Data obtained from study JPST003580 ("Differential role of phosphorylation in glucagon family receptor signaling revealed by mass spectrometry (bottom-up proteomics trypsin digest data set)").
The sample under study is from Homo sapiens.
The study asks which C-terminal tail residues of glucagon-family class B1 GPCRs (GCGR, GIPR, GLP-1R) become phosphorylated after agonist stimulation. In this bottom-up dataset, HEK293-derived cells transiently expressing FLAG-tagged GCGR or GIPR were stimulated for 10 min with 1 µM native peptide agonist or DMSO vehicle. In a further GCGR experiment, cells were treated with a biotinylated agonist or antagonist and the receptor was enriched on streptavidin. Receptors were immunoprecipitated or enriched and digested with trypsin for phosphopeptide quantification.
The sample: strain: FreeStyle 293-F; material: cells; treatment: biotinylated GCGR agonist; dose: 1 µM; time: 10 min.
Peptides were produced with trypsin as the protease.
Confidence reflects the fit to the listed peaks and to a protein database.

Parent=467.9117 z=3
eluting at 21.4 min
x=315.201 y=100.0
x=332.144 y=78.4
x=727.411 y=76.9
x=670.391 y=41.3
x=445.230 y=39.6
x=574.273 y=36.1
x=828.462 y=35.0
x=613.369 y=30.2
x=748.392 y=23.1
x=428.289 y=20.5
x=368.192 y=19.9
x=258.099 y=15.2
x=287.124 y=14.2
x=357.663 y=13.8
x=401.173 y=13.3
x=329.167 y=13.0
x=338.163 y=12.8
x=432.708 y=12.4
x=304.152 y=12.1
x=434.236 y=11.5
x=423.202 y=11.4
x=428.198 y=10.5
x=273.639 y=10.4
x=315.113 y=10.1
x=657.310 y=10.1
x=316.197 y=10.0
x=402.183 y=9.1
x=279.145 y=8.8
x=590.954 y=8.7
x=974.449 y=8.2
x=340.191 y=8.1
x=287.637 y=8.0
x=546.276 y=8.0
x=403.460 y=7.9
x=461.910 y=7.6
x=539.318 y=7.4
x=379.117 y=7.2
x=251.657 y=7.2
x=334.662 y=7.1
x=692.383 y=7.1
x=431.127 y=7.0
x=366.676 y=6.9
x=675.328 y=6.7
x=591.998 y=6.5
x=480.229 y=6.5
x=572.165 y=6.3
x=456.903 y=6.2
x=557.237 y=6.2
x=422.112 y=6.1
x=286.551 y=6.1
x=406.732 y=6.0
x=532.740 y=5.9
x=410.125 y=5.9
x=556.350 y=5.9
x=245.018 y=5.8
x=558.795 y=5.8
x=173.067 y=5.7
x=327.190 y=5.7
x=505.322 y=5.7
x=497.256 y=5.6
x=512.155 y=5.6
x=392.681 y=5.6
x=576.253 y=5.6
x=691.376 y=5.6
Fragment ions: 315.201 = y3+, 332.144 = b2+, 727.411 = y8+, 670.391 = y7+, 445.230 = b3+, 574.273 = b4+, 828.462 = y9+, 613.369 = y6+, 428.289 = y4+, 357.663 = b6-H2O++, 338.163 = b5++, 304.152 = a2+, 657.310 = b5-H2O+, 974.449 = b9+, 287.637 = b4++, 546.276 = a4+, 461.910 = prec-H2O+++, 539.318 = y5-NH3+, 366.676 = b6++, 675.328 = b5+, 556.350 = y5+, 327.190 = y7-NH3++
Best candidate: [+57.0215]-HHIETGGGQLPAK (0.55); alternatively HH[+57.0215]IETGGGQLPAK (0.10); alternatively H[+57.0215]HIETGGGQLPAK (0.10)